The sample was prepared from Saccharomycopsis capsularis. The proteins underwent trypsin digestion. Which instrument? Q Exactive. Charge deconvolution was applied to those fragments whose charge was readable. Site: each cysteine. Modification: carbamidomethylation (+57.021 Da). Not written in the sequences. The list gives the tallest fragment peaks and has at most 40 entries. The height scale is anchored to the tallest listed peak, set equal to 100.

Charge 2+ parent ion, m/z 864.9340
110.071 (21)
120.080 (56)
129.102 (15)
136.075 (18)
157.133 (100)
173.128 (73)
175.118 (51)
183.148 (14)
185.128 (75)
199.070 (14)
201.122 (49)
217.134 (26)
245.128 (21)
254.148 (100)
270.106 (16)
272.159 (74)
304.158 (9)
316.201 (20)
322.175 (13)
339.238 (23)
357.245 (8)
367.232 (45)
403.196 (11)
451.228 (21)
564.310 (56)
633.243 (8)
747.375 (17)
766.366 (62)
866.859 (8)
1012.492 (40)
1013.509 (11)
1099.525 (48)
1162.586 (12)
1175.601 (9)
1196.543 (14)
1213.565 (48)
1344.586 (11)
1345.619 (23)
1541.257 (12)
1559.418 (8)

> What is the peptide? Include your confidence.
AISIMNSFVSDIFER - 99%

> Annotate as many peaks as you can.
120.080 imm. F, 157.133 a2, 173.128 internal IS-CO, 175.118 y1, 185.128 b2, 201.122 internal IS, 217.134 internal IM-CO, 245.128 internal IM, 254.148 b3-H2O, 272.159 b3, 304.158 y2, 367.232 b4-H2O, 451.228 y3, 564.310 y4, 766.366 y6, 1012.492 y8, 1099.525 y9, 1196.543 y10-NH3, 1213.565 y10

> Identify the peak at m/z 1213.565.
Peak m/z 1213.565 -> y10: the last 10 residues (NSFVSDIFER), charge 1+.

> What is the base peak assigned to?
For m/z 254.148, the assignment is b3-H2O: the first 3 residues (AIS), charge 1+ after loss of water.

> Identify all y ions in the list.
y1, y2, y3, y4, y6, y8, y9 and y10.

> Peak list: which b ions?
b2 and b3.